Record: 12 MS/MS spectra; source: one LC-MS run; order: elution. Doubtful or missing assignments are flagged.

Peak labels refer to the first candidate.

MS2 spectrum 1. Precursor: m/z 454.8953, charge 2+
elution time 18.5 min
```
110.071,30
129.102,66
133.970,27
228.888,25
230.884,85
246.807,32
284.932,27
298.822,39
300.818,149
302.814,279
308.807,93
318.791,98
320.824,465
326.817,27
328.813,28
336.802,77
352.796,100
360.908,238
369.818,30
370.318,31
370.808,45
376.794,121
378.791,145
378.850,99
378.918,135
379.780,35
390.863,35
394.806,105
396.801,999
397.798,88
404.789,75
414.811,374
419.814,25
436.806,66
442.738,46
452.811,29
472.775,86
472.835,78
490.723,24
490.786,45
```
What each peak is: no ion series assigned
Top hit: unidentified

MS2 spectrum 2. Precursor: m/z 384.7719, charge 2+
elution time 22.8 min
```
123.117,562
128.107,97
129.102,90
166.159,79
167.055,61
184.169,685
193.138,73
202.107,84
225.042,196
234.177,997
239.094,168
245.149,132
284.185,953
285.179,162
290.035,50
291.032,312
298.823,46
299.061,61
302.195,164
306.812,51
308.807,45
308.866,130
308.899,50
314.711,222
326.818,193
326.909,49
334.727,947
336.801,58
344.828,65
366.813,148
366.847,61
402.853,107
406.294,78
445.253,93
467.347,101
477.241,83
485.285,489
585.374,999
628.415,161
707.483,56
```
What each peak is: no ion series assigned
Top hit: unidentified

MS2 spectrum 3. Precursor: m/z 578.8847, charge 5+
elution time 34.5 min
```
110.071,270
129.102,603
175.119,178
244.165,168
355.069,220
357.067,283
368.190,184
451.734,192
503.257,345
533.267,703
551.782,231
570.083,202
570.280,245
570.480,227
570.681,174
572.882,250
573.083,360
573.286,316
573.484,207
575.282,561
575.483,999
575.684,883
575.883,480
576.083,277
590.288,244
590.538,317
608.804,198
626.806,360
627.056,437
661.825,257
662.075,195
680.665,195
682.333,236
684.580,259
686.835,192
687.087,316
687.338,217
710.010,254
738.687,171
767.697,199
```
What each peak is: no ion series assigned
Top hit: no peptide assigned

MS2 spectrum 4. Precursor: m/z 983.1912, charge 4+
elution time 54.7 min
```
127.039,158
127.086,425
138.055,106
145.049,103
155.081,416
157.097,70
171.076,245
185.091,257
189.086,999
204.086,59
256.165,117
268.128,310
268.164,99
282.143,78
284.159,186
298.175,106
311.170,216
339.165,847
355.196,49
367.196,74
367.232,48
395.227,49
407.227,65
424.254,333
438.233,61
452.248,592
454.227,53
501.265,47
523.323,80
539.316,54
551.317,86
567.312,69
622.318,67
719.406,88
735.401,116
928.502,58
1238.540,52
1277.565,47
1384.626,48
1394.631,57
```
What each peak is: no ion series assigned
Top hit: no confident match

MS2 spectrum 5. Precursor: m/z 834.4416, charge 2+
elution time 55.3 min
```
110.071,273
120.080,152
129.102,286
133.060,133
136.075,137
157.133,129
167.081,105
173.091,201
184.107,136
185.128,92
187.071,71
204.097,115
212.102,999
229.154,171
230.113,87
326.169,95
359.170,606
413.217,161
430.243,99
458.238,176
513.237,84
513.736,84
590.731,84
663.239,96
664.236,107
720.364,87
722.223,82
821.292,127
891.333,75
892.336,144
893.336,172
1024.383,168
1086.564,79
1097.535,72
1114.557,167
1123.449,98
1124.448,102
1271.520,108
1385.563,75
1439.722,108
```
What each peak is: 229.154: y2 +PI, 230.113: b3 +SAA, 1114.557: b10, 1439.722: b13 +PLD, 720.364: b13^2+, 326.169: y3-18, 212.102: b3-18, 1097.535: b10-17, 1086.564: a10, 110.071: imm. H, 136.075: imm. Y
Top hit: SAALEYVRSHPLDPI
ID confidence: about even, 60%
Other candidates: none

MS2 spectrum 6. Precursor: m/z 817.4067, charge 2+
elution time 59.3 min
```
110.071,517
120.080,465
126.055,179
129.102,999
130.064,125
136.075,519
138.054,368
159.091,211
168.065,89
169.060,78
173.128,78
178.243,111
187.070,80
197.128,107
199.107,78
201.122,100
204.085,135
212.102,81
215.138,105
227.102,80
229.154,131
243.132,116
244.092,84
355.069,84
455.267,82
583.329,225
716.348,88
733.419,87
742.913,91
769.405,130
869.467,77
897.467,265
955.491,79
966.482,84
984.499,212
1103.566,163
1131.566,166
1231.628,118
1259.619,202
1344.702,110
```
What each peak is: 455.267: b4, 583.329: b5 +Q, 769.405: b6 +W, 897.467: b7 +Q, 984.499: b8 +S, 1131.566: b9 +F, 1259.619: b10 +Q, 244.092: y3-18, 966.482: b8-18, 869.467: a7, 1103.566: a9, 1231.628: a10, 120.080: imm. F, 159.091: imm. W
Top hit: NRIAQWQSFQLEGG
ID confidence: almost certain, 99%
Other candidates: none
Calculated monoisotopic mass: 1632.8009 Da; Intensity explained: 35%; Backbone bonds with an ion: 7 of 13; From protein: Alpha-2-macroglobulin (A2M, P01023)

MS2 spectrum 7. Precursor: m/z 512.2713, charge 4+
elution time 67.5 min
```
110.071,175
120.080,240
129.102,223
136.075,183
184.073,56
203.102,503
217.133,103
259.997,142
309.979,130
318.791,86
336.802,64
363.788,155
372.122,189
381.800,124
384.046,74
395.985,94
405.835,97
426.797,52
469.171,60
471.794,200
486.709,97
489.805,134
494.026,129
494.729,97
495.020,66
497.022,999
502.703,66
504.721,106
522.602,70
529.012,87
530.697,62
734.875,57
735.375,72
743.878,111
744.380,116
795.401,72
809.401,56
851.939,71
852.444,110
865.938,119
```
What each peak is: 203.102: y2 +SP, 744.380: b7
Top hit: GQILM(+15.99)GQELGMTTIQILSP
ID confidence: about even, 45%
Other candidates: EDHLFRKFHYLPFLPS [less likely, 15%]; GQILMGQELGM(+15.99)TTIQILSP [less likely, 10%]

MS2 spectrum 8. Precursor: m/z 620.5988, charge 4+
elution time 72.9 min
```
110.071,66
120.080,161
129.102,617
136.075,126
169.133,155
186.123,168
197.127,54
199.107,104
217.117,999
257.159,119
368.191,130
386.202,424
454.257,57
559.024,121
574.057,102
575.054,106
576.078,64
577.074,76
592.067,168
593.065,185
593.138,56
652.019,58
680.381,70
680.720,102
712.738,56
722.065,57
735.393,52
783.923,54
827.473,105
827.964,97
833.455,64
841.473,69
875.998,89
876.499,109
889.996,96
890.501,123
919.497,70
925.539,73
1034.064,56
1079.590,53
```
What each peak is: no ion series assigned
Top hit: not identified

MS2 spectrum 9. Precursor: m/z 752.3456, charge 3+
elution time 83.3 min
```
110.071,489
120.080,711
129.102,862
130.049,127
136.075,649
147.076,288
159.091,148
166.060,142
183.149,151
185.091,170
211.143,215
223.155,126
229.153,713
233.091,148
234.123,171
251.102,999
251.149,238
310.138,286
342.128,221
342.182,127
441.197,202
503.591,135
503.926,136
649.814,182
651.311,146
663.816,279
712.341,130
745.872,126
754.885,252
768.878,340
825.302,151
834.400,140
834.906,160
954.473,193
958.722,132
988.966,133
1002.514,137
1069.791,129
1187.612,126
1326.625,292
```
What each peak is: 147.076: y1 +Q, 310.138: y2 +Y, 651.311: y5 +PLM, 768.878: y12^2+, 988.966: y16^2+, 130.049: y1-17, 251.102: a2, 183.149: internal PL-28, 211.143: internal PL, 342.128: internal PDE, 342.182: internal PLM, 441.197: internal PDEV, 110.071: imm. H, 120.080: imm. F, 136.075: imm. Y
Top hit: DYPDEVINFMRSHPLMYQ
ID confidence: highly likely, 90%
Other candidates: none
Calculated monoisotopic mass: 2254.0187 Da; Intensity explained: 48%; Backbone bonds with an ion: 5 of 17; From protein: Semaphorin-3F (SEMA3F, Q13275)

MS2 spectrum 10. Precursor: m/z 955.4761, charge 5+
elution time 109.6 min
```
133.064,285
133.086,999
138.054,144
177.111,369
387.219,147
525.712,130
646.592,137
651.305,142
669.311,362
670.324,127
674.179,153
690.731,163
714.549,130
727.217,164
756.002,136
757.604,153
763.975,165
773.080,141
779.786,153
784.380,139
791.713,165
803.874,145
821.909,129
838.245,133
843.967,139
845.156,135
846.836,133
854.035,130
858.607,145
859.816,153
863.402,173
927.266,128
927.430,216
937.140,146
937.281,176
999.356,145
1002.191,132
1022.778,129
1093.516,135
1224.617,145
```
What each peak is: no ion series assigned
Top hit: no confident match

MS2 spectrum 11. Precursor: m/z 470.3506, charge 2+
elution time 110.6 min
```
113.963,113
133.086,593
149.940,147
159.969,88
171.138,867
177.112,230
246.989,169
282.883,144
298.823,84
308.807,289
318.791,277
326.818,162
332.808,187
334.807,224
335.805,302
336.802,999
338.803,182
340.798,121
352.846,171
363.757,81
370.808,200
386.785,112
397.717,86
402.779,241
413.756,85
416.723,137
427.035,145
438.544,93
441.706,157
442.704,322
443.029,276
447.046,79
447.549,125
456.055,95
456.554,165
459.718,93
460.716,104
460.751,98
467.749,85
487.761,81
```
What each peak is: no ion series assigned
Top hit: unidentified

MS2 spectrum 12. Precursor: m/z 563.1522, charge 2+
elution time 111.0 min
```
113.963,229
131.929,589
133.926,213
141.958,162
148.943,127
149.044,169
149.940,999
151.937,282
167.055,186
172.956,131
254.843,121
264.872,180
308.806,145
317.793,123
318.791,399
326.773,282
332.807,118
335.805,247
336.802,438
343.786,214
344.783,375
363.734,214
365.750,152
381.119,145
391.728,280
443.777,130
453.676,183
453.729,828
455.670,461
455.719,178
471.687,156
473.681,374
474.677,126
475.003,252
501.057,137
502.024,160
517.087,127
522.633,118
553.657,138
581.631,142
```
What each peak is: no ion series assigned
Top hit: not identified

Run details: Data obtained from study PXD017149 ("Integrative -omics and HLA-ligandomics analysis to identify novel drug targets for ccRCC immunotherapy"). organism=Homo sapiens. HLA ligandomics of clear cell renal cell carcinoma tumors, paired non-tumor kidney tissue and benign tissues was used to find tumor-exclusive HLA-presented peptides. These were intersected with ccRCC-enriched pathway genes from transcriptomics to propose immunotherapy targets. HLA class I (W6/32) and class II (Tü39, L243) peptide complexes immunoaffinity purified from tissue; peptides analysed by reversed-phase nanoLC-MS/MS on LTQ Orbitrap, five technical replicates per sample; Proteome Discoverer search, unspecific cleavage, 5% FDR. The sample: material: tumor tissue; clinical group: clear cell renal cell carcinoma; extract: HLA class II peptides (Tü39 and L243 immunoprecipitation). Digestion: none; peptides measured without protease treatment. Instrument and fragmentation method: LTQ Orbitrap, HCD.